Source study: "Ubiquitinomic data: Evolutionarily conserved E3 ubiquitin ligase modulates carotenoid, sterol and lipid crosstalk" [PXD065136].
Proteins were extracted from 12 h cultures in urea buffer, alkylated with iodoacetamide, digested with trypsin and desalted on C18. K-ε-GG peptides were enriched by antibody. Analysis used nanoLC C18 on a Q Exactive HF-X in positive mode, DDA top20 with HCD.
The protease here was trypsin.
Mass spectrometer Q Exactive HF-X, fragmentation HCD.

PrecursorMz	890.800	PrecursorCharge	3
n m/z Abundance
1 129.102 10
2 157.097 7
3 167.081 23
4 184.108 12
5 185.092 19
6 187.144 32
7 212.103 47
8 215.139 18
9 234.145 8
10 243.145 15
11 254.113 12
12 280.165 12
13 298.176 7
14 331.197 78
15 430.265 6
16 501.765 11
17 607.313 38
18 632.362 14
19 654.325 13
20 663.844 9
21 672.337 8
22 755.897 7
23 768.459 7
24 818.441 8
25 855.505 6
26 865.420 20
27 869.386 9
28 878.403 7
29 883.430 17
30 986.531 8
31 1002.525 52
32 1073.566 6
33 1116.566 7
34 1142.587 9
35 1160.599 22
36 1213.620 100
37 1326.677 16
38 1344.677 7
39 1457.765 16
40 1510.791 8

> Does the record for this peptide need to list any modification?
No modification to report.

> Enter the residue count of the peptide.
The peptide has 25 residues.

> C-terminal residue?
K (lysine).

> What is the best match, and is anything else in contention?
* TINKPLTSMSSPSIPNPSWTTVPSK | confident, 99%

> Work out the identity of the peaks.
234.145 [y2], 331.197 [y3], 430.265 [y4], 632.362 [y6], 818.441 [y7], 1002.525 [y9], 501.765 [y9^2], 1116.566 [y10], 1213.620 [y11], 607.313 [y11^2], 1510.791 [y14], 755.897 [y14^2], 215.139 [b2], 768.459 [b7], 986.531 [b9], 1073.566 [b10], 1160.599 [b11], 1344.677 [b13], 1457.765 [b14], 129.102 [y1-H2O], 157.097 [y3-H2O^2], 1142.587 [b11-H2O], 1326.677 [b13-H2O], 187.144 [a2], 167.081 [int(SP-H2O)], 184.108 [int(PN-CO)], 185.092 [int(SP)], 212.103 [int(PN)], 243.145 [int(NK)], 280.165 [int(PSI-H2O)], 298.176 [int(PSI)], 672.337 [int(PSWTTV)]

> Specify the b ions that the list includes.
b2, b7, b9, b10, b11, b13 and b14.

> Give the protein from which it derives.
Nuclear pore complex protein Nup153 (A0A0F7STS7), residues 680 to 704.

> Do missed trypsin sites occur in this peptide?
No missed sites.